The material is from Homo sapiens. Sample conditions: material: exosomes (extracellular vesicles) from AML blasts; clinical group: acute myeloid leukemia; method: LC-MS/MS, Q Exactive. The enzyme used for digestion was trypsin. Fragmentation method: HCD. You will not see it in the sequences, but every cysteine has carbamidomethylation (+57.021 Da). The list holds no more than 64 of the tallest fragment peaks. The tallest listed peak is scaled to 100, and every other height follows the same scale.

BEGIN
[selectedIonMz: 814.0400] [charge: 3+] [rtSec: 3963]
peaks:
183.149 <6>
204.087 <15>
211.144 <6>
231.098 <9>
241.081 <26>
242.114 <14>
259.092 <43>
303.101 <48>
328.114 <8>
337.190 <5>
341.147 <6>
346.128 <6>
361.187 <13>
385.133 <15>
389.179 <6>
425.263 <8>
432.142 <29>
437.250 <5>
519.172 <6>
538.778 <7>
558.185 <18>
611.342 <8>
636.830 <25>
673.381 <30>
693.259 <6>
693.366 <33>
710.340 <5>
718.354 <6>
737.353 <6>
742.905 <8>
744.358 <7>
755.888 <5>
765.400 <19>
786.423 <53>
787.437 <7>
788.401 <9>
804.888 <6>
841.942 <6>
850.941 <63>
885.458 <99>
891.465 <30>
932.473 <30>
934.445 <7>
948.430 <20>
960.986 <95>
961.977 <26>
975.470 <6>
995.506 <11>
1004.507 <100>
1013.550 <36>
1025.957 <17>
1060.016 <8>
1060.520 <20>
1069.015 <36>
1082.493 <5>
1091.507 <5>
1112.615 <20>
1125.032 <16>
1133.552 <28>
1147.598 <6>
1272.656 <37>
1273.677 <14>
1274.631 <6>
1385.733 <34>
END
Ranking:
* [Carbamyl]-MEESGYESVLCVKPDVHVYR: 90%
Formula: C105H162N28O35S2 | Theoretical neutral mass: 2439.1199 Da | Matched intensity: 67% | From protein: Adaptin ear-binding coat-associated protein 2 (NECAP2, Q9NVZ3) | Organism: Homo sapiens | Order taken from the database: V16-H17, V18-R20
Marked peaks: 437.250 y3 | 673.381 y5 | 337.190 y5^2+ | 788.401 y6 | 885.458 y7 | 1013.550 y8 | 1112.615 y9 | 1272.656 y10 | 636.830 y10^2+ | 1385.733 y11 | 693.366 y11^2+ | 742.905 y12^2+ | 786.423 y13^2+ | 850.941 y14^2+ | 932.473 y15^2+ | 960.986 y16^2+ | 1004.507 y17^2+ | 1069.015 y18^2+ | 1133.552 y19^2+ | 841.942 y14-18^2+ | 995.506 y17-18^2+ | 1060.016 y18-18^2+ | 1060.520 y18-17^2+ | 1125.032 y19-17^2+ | 231.098 internal EE-28 | 241.081 internal EE-18 | 259.092 internal EE